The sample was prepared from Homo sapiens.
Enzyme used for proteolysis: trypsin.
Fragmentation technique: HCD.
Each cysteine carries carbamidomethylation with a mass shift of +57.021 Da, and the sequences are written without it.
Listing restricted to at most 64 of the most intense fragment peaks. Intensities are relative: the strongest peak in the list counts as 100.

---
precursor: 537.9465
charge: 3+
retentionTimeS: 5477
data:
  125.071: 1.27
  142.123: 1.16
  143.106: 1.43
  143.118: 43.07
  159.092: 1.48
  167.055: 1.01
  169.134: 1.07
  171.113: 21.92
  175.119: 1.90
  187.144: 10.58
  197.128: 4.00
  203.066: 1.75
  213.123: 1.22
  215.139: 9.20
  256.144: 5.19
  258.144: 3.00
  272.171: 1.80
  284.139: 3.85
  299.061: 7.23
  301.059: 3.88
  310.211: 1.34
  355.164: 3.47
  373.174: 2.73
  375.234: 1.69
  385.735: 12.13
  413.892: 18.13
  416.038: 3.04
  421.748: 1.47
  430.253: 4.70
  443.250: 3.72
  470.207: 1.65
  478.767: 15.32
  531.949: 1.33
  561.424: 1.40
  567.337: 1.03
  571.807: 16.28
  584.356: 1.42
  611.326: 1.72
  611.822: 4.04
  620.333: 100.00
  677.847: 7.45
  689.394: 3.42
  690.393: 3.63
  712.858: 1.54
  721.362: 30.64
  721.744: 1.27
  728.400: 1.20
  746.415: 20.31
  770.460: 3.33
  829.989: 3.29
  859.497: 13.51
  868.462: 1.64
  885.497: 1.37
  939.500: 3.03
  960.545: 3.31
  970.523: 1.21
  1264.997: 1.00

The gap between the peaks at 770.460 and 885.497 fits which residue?
The separation is 115.037, consistent with aspartate (D) at residue mass 115.027.

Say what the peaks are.
143.12 [a2] | 159.09 [imm. W] | 171.11 [b2] | 175.12 [y1] | 203.07 [internal-SD] | 256.14 [internal-PW-CO] | 258.14 [b3] | 272.17 [y2] | 284.14 [internal-PW] | 355.16 [b4-H2O] | 373.17 [b4] | 385.74 [y7++] | 443.25 [y8++] | 478.77 [y9++] | 567.34 [y5-NH3] | 571.81 [y10++] | 584.36 [y5] | 611.33 [y11-H2O++] | 611.82 [y11-NH3++] | 620.33 [y11++] | 677.85 [y12++] | 721.36 [y13++] | 770.46 [y7] | 868.46 [y8-NH3] | 885.50 [y8] | 939.50 [y9-NH3]

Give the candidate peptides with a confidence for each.
GLSDPWADSVGVRPR, probability 99%

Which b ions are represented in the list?
b2, b3 and b4.

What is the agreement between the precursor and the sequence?
We calculate m/z 537.9461, so the error is +0.7 ppm.

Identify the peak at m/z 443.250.
Peak at m/z 443.250, assigned y8++: the last 8 residues (DSVGVRPR), charge 2+.

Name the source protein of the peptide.
Thyrotropin-releasing hormone-degrading ectoenzyme (TRHDE, Q9UKU6), residues 59 to 73.